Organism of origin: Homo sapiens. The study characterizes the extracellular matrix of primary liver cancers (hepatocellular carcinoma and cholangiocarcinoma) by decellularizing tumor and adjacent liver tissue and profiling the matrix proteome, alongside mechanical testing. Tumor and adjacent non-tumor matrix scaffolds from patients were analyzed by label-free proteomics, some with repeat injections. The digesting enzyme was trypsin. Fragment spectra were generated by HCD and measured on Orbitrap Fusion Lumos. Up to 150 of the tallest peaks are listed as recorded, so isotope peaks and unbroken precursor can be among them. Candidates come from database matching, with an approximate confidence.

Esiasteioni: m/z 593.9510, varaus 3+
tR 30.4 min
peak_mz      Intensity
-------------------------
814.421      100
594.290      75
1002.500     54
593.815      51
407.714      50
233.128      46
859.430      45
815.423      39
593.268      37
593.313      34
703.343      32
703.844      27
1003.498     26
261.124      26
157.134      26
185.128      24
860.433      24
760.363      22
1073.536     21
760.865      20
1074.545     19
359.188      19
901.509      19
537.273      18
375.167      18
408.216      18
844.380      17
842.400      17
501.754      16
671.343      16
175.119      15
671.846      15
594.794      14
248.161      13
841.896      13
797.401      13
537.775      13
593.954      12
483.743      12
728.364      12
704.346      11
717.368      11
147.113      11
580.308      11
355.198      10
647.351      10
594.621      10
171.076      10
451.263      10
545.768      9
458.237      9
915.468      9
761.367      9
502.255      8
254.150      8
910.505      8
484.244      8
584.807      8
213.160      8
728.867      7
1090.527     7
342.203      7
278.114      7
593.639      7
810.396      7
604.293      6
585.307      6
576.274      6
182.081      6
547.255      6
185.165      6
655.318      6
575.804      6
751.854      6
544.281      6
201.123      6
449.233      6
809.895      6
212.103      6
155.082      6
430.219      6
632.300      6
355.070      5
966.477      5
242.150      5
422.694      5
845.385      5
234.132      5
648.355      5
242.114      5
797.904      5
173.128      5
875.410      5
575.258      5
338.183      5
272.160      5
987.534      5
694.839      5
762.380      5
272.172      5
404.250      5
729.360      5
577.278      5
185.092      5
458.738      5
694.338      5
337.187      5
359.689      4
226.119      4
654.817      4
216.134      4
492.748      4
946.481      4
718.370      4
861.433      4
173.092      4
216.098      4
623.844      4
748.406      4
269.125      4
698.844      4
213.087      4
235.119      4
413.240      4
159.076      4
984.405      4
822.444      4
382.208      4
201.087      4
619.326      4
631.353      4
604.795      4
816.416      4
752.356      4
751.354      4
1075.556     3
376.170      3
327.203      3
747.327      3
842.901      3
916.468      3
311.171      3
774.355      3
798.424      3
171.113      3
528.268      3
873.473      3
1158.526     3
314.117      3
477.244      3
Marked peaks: 147.11 [y1], 248.16 [y2], 404.25 [y4], 647.35 [y6], 762.38 [y7], 859.43 [y8], 430.22 [y8²⁺], 987.53 [y9], 654.82 [y12²⁺], 703.34 [y13²⁺], 760.36 [y14²⁺], 841.90 [y15²⁺], 261.12 [b2], 375.17 [b3], 842.40 [y8-NH3], 671.34 [y13-CH4SO²⁺], 694.34 [y13-H2O²⁺], 728.36 [y14-CH4SO²⁺], 751.35 [y14-H2O²⁺], 751.85 [y14-NH3²⁺], 809.90 [y15-CH4SO²⁺], 233.13 [a2], 593.95 [p³⁺], 547.26 [int PSM(+15.99)SK], 234.13 [a2 M+1], 376.17 [b3 M+1], 648.36 [y6 M+1], 655.32 [y12²⁺ M+1], 671.85 [y13-CH4SO²⁺ M+1], 694.84 [y13-H2O²⁺ M+1], 703.84 [y13²⁺ M+1], 704.35 [y13²⁺ M+2], 728.87 [y14-CH4SO²⁺ M+1], 752.36 [y14-NH3²⁺ M+1], 760.87 [y14²⁺ M+1], 761.37 [y14²⁺ M+2], 810.40 [y15-CH4SO²⁺ M+1], 860.43 [y8 M+1], 861.43 [y8 M+2]
First choice: PYNPSM(+15.99)SKPDGWGVTK, very likely
Modifications: oxidation on M6 | Molecular formula: C79H118N20O25S | Matched intensity: 29% | Bond coverage: 11 of 15 | From protein: Betaine--homocysteine S-methyltransferase 1 (BHMT, Q93088) | Protein positions: 362-377 | Protein's organism: Homo sapiens | Neutral mass: 1778.831 Da